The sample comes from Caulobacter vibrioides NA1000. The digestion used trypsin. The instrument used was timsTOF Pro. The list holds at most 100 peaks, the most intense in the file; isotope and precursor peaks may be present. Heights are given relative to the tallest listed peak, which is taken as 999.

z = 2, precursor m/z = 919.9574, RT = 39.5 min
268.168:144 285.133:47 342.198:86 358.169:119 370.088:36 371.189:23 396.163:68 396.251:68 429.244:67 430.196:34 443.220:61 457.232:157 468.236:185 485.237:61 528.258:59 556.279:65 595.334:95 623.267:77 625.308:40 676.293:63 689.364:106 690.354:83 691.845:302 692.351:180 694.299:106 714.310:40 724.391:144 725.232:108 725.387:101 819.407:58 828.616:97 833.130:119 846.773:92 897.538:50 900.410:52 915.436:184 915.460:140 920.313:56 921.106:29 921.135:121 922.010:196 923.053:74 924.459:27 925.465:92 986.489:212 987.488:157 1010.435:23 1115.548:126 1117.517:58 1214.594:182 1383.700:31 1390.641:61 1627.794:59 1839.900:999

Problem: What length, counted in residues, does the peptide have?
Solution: It contains 16 residues.

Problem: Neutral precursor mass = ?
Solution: From (m/z − 1.00728) × 2 we get 1837.900 Da.

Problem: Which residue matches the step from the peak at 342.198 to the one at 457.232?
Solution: With a residue mass of 115.027, aspartate (D) matches the gap of 115.034.

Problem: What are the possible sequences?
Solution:
- VLEDPAVEAPEFVHMR (0.99)

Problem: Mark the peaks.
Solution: 268.17 int PAV, 342.20 b3, 443.22 y3, 457.23 b4, 485.24 y8-NH3++, 625.31 b6, 689.36 y5, 691.85 y12++, 692.35 y12++ iso1, 724.39 b7, 915.46 y7, 924.46 b9, 986.49 y8, 987.49 y8 iso1, 1115.55 y9, 1214.59 y10

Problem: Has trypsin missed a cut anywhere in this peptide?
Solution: Zero missed sites.

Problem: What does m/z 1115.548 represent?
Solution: The signal at m/z 1115.548 is annotated y9: the last 9 residues (EAPEFVHMR), charge 1+.

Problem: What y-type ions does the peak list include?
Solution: y3, y5, y7, y8, y9, y10 and y12.